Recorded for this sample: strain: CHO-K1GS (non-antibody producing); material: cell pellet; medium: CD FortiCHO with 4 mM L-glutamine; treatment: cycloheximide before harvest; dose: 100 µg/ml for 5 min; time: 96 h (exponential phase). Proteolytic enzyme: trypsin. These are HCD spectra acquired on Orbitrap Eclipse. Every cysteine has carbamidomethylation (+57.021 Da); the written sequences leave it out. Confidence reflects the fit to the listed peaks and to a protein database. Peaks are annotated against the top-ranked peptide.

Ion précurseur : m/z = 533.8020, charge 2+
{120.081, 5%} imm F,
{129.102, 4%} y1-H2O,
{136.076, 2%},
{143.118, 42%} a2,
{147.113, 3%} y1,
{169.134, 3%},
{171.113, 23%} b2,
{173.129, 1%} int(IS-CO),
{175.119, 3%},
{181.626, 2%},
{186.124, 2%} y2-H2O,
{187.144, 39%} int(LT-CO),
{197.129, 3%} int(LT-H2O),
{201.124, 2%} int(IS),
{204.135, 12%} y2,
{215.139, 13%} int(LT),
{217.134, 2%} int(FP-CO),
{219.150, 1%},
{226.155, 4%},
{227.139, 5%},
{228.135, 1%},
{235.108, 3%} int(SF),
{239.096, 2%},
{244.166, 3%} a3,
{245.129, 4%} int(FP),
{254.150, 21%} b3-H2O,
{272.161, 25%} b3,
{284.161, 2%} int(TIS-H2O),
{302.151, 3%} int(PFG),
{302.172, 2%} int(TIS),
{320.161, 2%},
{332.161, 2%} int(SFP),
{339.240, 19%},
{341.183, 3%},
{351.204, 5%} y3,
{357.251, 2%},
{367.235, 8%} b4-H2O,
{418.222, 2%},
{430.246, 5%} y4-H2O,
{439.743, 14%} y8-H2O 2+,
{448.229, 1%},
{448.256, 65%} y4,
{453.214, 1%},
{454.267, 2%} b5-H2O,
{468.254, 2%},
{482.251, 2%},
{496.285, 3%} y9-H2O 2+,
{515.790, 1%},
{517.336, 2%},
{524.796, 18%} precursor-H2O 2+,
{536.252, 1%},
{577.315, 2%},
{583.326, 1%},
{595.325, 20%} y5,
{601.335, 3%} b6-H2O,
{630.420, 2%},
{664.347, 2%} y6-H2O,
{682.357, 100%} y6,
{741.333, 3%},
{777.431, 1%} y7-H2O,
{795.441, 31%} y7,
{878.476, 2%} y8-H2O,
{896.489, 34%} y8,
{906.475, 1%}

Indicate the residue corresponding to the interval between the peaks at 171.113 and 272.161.
Observed 101.048, residue mass 101.048, matched to threonine (T).

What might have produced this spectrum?
GLTISFPFGK
P(correct): 0.99
Other candidates: none

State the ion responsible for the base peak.
At m/z 682.357 the ion is y6, which denotes the last 6 residues (SFPFGK), charge 1+.

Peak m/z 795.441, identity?
Identity of m/z 795.441: y7 - the last 7 residues (ISFPFGK), charge 1+.

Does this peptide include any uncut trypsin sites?
Count: 0.

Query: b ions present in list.
b2 and b3.